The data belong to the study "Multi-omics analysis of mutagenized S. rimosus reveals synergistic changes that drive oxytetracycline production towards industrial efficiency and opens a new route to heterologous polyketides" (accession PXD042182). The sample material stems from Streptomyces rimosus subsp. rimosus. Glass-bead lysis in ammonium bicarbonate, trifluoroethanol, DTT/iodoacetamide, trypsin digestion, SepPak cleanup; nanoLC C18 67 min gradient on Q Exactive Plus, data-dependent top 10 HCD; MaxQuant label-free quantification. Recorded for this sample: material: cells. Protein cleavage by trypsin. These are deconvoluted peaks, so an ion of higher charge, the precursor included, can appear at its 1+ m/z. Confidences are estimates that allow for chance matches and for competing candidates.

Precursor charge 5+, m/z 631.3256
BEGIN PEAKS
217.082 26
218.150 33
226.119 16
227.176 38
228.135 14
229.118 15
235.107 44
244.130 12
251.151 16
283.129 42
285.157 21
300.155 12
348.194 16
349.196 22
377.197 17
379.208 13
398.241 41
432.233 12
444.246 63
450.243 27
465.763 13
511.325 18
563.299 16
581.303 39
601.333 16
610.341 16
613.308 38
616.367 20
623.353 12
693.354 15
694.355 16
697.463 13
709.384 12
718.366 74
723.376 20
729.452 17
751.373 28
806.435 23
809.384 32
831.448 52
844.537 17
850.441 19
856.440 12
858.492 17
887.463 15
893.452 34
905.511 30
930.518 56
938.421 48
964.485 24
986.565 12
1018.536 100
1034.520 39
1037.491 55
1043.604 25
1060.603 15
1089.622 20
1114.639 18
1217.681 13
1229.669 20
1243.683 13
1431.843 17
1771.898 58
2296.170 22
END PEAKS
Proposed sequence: IGVQLSEEFQLHPEQSTDAIVIHHPEAK (high)
Mods: none | Precursor mass error: -0.7 ppm | Share of listed intensity explained: 35% | Bonds covered: 14 of 27 | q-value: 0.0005 | Source protein: Methionine synthase (metH, A0ABY3Z9Q1) | Protein's organism: Streptomyces rimosus | Order not shown by the fragments: I1-Q4, S6-E8, F9-H12, P13-Q15, S16-T17, P25-E26, A27-K28
Peak assignments:
y2	218.150
int. GVQ	285.157
int. DAI	300.155
int. QLH	379.208
b4	398.241
y4	444.246
y8 2+	465.763
b5	511.325
y5-H2O	563.299
y5	581.303
y13 2+	709.384
y6	718.366
y7	831.448
b8	856.440
y8	930.518
y9	1043.604
y10	1114.639
y11	1229.669
y16	1771.898